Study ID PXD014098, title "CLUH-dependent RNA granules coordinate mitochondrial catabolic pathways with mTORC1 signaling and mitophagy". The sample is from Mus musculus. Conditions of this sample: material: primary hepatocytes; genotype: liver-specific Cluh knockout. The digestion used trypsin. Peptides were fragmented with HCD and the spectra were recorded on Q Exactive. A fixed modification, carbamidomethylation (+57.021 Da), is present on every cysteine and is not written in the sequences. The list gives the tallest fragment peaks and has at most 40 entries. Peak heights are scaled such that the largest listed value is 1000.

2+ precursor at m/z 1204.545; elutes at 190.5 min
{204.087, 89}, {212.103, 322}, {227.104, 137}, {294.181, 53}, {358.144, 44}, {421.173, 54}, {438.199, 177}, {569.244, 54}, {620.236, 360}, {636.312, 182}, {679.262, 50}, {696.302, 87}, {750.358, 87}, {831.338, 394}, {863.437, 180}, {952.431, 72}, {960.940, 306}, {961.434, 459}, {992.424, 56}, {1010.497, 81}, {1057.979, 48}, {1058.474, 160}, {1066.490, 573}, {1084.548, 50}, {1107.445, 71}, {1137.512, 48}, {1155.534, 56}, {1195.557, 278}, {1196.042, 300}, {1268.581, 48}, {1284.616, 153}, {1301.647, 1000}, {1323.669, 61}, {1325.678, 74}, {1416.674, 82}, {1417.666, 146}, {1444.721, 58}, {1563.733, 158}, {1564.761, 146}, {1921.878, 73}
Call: EFPNPEMFDPGHFLNGNGNFK
Probability correct: 99%
Other candidates: nothing close
PTMs: none
Formula: C110H150N28O32S
Precursor neutral mass: 2407.075 Da
Fragment matches:
y2: 294.181
y6: 636.312
y7: 750.358
y8: 863.437
y9: 1010.497
y12: 1301.647
y13: 1416.674
y14: 1563.733
y17²⁺: 960.940
y19²⁺: 1066.490
b8: 992.424
b9: 1107.445
y12-NH3: 1284.616
y17-NH3²⁺: 952.431
y19-NH3²⁺: 1057.979
b6-H2O: 696.302
prec-H2O²⁺: 1195.557
prec-NH3²⁺: 1196.042
internal PN: 212.103
internal PE: 227.104
internal PEM: 358.144
internal PNPE: 438.199
internal PNPEM: 569.244
internal PEMFD: 620.236
y17²⁺ isotope: 961.434